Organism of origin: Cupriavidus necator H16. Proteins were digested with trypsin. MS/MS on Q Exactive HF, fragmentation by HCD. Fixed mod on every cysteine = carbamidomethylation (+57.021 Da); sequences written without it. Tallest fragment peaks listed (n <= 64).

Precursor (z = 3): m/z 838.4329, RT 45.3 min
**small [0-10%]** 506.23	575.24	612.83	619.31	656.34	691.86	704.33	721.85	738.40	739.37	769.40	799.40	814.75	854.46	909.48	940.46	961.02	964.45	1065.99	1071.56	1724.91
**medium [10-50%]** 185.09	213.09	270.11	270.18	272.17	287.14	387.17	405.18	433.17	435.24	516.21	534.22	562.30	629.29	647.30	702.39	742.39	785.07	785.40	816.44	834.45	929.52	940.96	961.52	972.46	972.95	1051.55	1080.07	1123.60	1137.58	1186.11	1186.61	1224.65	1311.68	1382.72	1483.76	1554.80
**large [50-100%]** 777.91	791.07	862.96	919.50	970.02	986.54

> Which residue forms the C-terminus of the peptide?
R, arginine.

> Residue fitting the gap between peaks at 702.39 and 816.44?
Subtraction gives 114.05, which matches the residue mass of asparagine (N) (114.04).

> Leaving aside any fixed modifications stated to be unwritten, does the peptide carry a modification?
No, none to report.

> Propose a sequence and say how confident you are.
{"AAPDGYTLGIATASTHGINPAVYPR": 0.99}

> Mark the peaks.
m/z 272.17: y2
m/z 435.24: y3
m/z 702.39: y6
m/z 816.44: y7
m/z 929.52: y8
m/z 986.54: y9
m/z 1123.60: y10
m/z 562.30: y10^2
m/z 1224.65: y11
m/z 612.83: y11^2
m/z 1311.68: y12
m/z 656.34: y12^2
m/z 1382.72: y13
m/z 691.86: y13^2
m/z 1483.76: y14
m/z 742.39: y14^2
m/z 1554.80: y15
m/z 777.91: y15^2
m/z 834.45: y16^2
m/z 1724.91: y17
m/z 862.96: y17^2
m/z 919.50: y18^2
m/z 970.02: y19^2
m/z 1051.55: y20^2
m/z 1080.07: y21^2
m/z 1137.58: y22^2
m/z 1186.11: y23^2
m/z 791.07: y23^3
m/z 814.75: y24^3
m/z 575.24: b6
m/z 769.40: y15-NH3^2
m/z 961.02: y19-H2O^2
m/z 961.52: y19-NH3^2
m/z 1071.56: y21-NH3^2
m/z 185.09: int PD-CO
m/z 213.09: int PD
m/z 270.11: int PDG
m/z 433.17: int PDGY
m/z 534.22: int PDGYT
m/z 647.30: int PDGYTL
m/z 1186.61: y23^2 13C